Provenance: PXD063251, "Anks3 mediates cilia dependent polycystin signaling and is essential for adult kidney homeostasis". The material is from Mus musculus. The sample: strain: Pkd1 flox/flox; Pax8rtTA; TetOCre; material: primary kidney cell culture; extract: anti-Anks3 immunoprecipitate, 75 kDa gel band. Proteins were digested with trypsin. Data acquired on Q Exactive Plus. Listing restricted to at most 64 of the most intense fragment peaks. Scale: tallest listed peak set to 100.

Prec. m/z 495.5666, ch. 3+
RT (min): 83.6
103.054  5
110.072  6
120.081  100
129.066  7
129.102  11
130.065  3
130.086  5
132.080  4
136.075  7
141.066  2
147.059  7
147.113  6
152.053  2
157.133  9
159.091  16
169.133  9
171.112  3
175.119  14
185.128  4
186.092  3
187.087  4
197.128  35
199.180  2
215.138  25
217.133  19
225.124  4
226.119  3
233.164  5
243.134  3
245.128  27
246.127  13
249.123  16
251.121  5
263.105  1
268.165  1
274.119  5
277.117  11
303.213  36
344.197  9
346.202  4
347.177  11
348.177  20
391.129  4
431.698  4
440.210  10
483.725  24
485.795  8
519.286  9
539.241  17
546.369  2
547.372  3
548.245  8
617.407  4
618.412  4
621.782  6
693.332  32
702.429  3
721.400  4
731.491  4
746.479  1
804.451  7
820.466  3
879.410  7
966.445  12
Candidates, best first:
#1 ELFESWC[Propionamide]TDKR (0.90)
Mods: propionamide on C7 | Calculated monoisotopic mass: 1483.6766 Da | Precursor mass error: +0.9 ppm | Intensity explained: 55% | Bonds covered: 8 of 10 | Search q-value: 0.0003 | Source protein: Cleavage and polyadenylation specificity factor subunit 3 (Cpsf3, Q9QXK7) | Residues: 339-349 | Species: Mus musculus | Measured neutral mass: 1483.678 Da | Residues whose order the peaks leave open: E1-L2, T8-D9
Fragment ions: [(120.08, "imm(F)"), (303.21, "y2"), (693.33, "y5"), (215.14, "a2"), (483.73, "y7^2+"), (539.24, "y8-H2O^2+"), (159.09, "imm(W)"), (249.12, "internal-FE-CO"), (175.12, "y1"), (966.45, "y7"), (277.12, "internal-FE"), (440.21, "y6^2+"), (519.29, "y4"), (548.25, "y8^2+"), (879.41, "y6"), (621.78, "y9^2+"), (274.12, "internal-SW"), (431.70, "y6-NH3^2+"), (391.13, "internal-C[Propionamide]TD"), (225.12, "b2-H2O"), (243.13, "b2")]